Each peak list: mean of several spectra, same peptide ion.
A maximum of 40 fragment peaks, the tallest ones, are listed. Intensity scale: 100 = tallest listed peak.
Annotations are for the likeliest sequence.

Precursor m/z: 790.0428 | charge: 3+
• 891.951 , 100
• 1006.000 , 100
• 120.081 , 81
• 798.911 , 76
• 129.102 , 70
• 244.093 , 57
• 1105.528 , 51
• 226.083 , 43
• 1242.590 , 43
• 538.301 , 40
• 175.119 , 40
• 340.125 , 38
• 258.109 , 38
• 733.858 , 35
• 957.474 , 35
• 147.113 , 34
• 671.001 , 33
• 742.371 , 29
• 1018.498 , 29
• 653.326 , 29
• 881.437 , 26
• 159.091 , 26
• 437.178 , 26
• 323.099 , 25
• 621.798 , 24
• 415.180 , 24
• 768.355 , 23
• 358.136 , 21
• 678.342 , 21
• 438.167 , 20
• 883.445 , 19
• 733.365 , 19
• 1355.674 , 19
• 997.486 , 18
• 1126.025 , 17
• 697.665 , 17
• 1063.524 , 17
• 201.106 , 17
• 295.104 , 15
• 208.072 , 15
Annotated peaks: Imm-W = 159.091 | y1 = 175.119 | b2-H2O = 226.083 | b2 = 244.093 | b3-H2O = 340.125 | b3 = 358.136 | internal-PMW = 415.180 | b4-H2O = 437.178 | b4-NH3 = 438.167 | y4 = 538.301 | y10 2+ = 621.798 | y5 = 653.326 | y16 3+ = 671.001 | y11 2+ = 678.342 | y12-H2O 2+ = 733.365 | y12-NH3 2+ = 733.858 | y12 2+ = 742.371 | y6 = 768.355 | y13 2+ = 798.911 | y7 = 881.437 | y14-NH3 2+ = 883.445 | y14 2+ = 891.951 | y15 2+ = 957.474 | y16-NH3 2+ = 997.486 | y16 2+ = 1006.000 | y8 = 1018.498 | y9 = 1105.528 | y10 = 1242.590 | y11 = 1355.674
Interpretation: ENNPMWIQLHSHLDDSLYR
How sure: 99%
Modifications: none
Monoisotopic mass: 2367.1066 Da
Bonds covered: 15 of 18
Organism: Escherichia coli
Order not fixed by the main ion series: E1-N2, S16-Y18

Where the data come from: The specimen is from Escherichia coli. Fragmented by HCD.